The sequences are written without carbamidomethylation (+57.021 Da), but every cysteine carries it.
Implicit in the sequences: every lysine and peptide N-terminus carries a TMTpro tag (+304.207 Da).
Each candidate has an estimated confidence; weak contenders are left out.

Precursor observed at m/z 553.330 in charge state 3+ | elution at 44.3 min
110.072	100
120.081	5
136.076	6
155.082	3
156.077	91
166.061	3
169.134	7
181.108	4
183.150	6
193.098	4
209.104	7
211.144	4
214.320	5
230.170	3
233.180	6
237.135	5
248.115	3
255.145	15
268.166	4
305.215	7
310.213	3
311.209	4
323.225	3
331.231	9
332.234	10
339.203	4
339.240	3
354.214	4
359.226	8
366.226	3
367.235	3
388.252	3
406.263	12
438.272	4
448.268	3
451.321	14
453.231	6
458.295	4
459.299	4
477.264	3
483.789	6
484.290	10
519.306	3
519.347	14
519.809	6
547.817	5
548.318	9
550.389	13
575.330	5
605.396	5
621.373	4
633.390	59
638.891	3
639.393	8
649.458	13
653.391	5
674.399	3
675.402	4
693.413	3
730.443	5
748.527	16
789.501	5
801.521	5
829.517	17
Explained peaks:
156.077 y(1)+
255.145 y(2)+
354.214 y(3)+
621.373 y(6)+
406.263 b(1)+
519.347 b(2)+
633.390 b(3)+
730.443 b(4)+
829.517 b(5)+
483.789 b(6)++
519.306 b(7)++
547.817 b(8)++
237.135 y(2)-H2O+
693.413 b(11)-H2O++
605.396 a(3)+
801.521 a(5)+
155.082 int GP
181.108 int HA-CO
183.150 int PI-CO
209.104 int HA
211.144 int PI
268.166 int GPI
310.213 int PIV
339.203 int AGPI
367.235 int GPIV
110.072 imm(H)
305.215 tag ion
Top hit: TLNPVHAGPIVVH (confidence 0.99)
Matched intensity: 64%
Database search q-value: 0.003
Protein: Receptor-type tyrosine-protein phosphatase epsilon (PTPRE, P23469)
Location: 322-334
Protein's organism: Homo sapiens
Observed mass: 1656.968 Da
Peptide ends: one end was not made by the enzyme
Residues whose order the peaks leave open: P9-I10

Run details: Material from Homo sapiens was analysed. The sample: material: cells; health: childhood B cell precursor acute lymphoblastic leukemia; extract: soluble protein after heat treatment; fraction: 55. Protease: trypsin. Setup: Q Exactive HF, HCD.